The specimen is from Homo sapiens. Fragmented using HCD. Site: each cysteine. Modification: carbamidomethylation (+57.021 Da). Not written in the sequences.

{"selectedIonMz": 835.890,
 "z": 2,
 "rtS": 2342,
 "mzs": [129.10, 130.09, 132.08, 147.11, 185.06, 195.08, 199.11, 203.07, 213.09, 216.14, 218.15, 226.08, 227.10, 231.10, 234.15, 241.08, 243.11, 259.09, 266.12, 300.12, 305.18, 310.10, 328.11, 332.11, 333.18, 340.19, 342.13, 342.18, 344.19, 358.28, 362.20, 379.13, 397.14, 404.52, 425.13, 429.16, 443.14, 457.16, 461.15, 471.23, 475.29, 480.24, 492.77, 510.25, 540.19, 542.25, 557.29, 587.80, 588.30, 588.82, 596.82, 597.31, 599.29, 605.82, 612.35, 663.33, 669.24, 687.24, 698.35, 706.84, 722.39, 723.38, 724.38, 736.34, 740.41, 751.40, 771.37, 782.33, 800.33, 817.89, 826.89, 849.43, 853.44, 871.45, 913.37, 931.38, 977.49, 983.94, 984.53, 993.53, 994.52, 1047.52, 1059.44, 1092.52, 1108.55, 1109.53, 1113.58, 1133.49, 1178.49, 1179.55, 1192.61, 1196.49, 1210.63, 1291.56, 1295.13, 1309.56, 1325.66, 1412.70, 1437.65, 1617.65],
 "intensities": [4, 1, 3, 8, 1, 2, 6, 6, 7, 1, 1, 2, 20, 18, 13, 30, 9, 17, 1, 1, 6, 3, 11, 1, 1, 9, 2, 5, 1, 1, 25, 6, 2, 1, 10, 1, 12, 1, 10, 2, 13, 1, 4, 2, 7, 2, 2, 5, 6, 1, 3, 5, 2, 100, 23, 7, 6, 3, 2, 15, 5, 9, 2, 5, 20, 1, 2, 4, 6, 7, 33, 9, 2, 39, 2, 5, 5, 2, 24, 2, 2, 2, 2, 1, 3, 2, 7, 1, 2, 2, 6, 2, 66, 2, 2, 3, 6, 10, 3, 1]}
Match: EQ(+0.98)SDPELMQHLGASK (almost certain)
Modified residues: deamidation on Q2 | Calculated mass: 1669.7618 Da | Intensity explained: 85% | Bonds covered: 14 of 14 | Source protein: GTP cyclohydrolase 1 feedback regulatory protein (GCHFR, P30047) | Protein positions: 22-36 | Taxon: Homo sapiens
Peaks accounted for: y1 (147.11), y2 (234.15), y3 (305.18), y4 (362.20), y5 (475.29), y6 (612.35), y7 (740.41), y8 (871.45), y9 (984.53), y9++ (492.77), y10 (1113.58), y10++ (557.29), y11 (1210.63), y11++ (605.82), y12 (1325.66), y12++ (663.33), y13 (1412.70), y13++ (706.84), y14++ (771.37), b2 (259.09), b4 (461.15), b6 (687.24), b7 (800.33), b8 (931.38), b9 (1059.44), b10 (1196.49), b13 (1437.65), y1-H2O (129.10), y1-NH3 (130.09), y2-H2O (216.14), y4-H2O (344.19), y7-H2O (722.39), y7-NH3 (723.38), y8-H2O (853.44), y11-H2O (1192.61), y11-H2O++ (596.82), y11-NH3++ (597.31), b2-H2O (241.08), b3-H2O (328.11), b4-H2O (443.14), b5-H2O (540.19), b6-H2O (669.24), b7-H2O (782.33), b8-H2O (913.37), b10-H2O (1178.49), b11-H2O (1291.56), a2 (231.10), precursor-H2O++ (826.89), int. SD-H2O (185.06), int. PE-CO (199.11), int. SD (203.07), int. DP (213.09), int. PE (227.10), int. SDP (300.12), int. Q(+0.98)SD (332.11), int. PEL (340.19), int. DPE (342.13), int. PELM (471.23), int. LMQH (510.25), int. PELMQ (599.29), int. PELMQH (736.34)